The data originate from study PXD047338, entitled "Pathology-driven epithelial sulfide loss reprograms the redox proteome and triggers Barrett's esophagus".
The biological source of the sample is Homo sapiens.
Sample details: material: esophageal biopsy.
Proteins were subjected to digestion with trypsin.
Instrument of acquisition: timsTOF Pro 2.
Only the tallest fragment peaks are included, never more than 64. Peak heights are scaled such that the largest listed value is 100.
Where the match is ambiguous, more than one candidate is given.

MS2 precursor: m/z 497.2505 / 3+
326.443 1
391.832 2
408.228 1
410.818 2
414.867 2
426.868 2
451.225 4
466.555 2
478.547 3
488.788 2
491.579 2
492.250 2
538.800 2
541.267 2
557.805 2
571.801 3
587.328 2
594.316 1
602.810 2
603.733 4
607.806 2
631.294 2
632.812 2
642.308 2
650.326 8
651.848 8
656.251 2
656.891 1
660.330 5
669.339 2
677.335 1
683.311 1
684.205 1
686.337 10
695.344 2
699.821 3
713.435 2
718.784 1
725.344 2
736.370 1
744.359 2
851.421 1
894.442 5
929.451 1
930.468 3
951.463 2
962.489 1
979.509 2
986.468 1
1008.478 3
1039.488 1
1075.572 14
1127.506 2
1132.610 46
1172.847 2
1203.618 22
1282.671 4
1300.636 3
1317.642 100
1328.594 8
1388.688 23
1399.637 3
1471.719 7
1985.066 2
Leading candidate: TANAGPPRPSSSGYK
Confidence: 0.90
Modifications: none | Molecular formula: C63H100N20O22 | Calculated monoisotopic mass: 1488.7321 Da | Mass error: -1.6 ppm | Bond coverage: 6 of 14 | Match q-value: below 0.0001 | Observed mass: 1488.730 Da | Order not shown by the fragments: A4-G5, P6-R8, P9-S10, S11-K15
Ions assigned:
491.579,parent-NH3^3
541.267,y5
650.326,y13-H2O^2
686.337,y14-NH3^2
725.344,y7
1075.572,y10
1203.618,y12
1300.636,y13-NH3
1317.642,y13
1388.688,y14